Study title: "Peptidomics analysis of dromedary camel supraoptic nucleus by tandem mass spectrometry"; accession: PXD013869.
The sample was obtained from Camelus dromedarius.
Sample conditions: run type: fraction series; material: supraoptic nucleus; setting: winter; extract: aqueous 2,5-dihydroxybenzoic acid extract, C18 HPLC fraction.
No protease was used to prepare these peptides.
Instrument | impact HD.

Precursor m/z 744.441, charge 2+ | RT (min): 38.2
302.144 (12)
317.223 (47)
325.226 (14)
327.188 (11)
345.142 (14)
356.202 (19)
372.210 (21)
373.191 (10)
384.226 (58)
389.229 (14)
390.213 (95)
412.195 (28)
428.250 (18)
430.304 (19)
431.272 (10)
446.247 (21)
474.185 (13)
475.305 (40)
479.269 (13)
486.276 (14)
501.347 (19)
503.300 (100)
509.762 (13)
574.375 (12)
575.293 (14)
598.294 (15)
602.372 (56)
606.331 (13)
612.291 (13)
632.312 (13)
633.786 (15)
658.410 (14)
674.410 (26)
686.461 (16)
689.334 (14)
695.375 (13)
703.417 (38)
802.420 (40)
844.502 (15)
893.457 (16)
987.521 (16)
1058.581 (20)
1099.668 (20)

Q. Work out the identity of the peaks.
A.
y3 +VKA: 317.22
y4 +I: 430.30
y5 +A: 501.35
y7 +GK: 686.46
y11: 1099.67
b3 +M[Oxidation]LK: 389.23
b4 +G: 446.25
b5 +E: 575.29
b6 +N: 689.33
b7 +L: 802.42
b9 +GK: 987.52
b10 +A: 1058.58
b3-64: 325.23

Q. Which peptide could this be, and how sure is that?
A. M[Oxidation]LKGENLGKAIVKA
Conf.: 0.99

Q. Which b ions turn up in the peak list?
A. b3, b4, b5, b6, b7, b9 and b10.

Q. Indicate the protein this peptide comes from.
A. Prostaglandin reductase 1 (Cadr_000016032, A0A5N4EB94), residues 286 to 299 (shared; other genes: 1).

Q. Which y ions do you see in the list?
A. y3, y4, y5, y7 and y11.

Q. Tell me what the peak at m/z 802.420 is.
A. Peak m/z 802.420 -> b7: the first 7 residues (MLKGENL), charge 1+.